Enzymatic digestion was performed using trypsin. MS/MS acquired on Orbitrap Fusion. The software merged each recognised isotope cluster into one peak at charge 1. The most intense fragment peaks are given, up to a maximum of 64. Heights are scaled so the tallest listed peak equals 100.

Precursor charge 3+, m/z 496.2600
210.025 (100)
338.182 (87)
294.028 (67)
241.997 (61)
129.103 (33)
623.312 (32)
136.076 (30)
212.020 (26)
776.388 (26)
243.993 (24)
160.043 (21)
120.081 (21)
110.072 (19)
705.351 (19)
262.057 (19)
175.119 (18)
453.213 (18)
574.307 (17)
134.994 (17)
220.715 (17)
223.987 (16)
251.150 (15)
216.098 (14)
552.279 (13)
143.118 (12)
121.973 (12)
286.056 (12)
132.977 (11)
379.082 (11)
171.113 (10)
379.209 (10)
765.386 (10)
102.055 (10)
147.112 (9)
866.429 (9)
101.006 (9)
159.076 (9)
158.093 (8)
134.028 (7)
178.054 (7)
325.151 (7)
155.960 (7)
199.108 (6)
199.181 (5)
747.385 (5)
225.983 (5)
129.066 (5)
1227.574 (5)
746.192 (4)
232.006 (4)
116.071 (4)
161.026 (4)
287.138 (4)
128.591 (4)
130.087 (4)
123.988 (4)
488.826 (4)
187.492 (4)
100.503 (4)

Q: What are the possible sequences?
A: LHQLESGVAVDYR (firm, 99%)

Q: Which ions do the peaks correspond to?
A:
102.055  imm E
110.072  imm H
136.076  imm Y
158.093  y1-17
175.119  y1
251.150  b2
338.182  y2
379.209  b3
453.213  y3
552.279  y4
623.312  y5
705.351  y6-17
747.385  b7-18
765.386  b7
866.429  y8

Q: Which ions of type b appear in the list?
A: b2, b3 and b7.